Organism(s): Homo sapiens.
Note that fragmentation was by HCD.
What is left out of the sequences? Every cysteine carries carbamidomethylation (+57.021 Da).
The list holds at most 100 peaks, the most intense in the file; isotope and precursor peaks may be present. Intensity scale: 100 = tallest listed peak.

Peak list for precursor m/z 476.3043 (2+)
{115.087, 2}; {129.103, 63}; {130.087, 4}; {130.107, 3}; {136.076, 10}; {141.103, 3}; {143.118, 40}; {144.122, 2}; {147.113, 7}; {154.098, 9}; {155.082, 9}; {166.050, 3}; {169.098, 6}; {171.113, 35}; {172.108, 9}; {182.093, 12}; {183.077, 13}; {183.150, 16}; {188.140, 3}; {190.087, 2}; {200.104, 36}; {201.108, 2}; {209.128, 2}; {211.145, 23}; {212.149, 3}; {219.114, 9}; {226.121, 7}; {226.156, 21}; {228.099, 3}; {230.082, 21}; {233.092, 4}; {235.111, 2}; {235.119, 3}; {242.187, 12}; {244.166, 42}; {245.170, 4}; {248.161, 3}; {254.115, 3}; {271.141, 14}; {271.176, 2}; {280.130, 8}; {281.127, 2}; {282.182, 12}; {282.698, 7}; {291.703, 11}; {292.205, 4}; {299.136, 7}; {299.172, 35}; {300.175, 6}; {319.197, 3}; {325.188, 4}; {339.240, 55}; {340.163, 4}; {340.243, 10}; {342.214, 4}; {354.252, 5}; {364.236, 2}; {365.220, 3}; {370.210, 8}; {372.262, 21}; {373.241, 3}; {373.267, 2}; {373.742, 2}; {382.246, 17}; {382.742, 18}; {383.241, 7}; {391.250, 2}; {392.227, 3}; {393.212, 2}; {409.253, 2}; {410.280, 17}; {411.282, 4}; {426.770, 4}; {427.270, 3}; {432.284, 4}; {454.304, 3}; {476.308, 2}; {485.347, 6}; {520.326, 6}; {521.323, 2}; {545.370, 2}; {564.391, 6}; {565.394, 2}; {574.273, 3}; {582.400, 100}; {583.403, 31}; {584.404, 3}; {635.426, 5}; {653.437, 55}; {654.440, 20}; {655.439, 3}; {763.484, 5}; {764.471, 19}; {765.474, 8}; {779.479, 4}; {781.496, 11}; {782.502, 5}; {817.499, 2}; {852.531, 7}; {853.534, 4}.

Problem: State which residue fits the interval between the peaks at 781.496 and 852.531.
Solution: gap=71.035; residue=alanine (A); residue mass=71.037

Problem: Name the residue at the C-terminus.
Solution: K, that is, lysine.

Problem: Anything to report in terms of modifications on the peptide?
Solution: No, nothing to report.

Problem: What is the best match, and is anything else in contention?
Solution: VAQAPLKPK
Chance of being right: 99%
Also possible: nothing close

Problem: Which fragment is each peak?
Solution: 129.10 y1-H2O+, 130.09 y1-NH3+, 130.11 y1-H2O+ isotope, 141.10 int(AP-CO), 143.12 a2+, 144.12 a2+ isotope, 147.11 y1+, 169.10 int(AP), 171.11 b2+, 172.11 int(AQ-CO), 183.15 int(PL-CO), 200.10 int(AQ), 201.11 int(AQ) isotope, 211.15 int(PL), 212.15 int(PL) isotope, 226.16 y2-H2O+, 242.19 int(LK), 244.17 y2+, 245.17 y2+ isotope, 271.14 int(AQA), 271.18 a3+, 282.18 int(APL), 291.70 y5++, 292.21 y5++ isotope, 299.17 b3+, 300.18 b3+ isotope, 339.24 int(PLK), 340.24 int(PLK) isotope, 342.21 a4+, 354.25 y3-H2O+, 370.21 b4+, 372.26 y3+, 373.27 y3+ isotope, 382.74 y7-NH3++, 383.24 y7-NH3++ isotope, 391.25 y7++, 410.28 int(APLK), 411.28 int(APLK) isotope, 426.77 y8++, 427.27 y8++ isotope, 476.31 precursor++, 485.35 y4+, 582.40 y5+, 583.40 y5+ isotope, 584.40 y5+ 2nd isotope, 653.44 y6+, 654.44 y6+ isotope, 655.44 y6+ 2nd isotope, 764.47 y7-NH3+, 765.47 y7-NH3+ isotope, 781.50 y7+, 782.50 y7+ isotope, 852.53 y8+, 853.53 y8+ isotope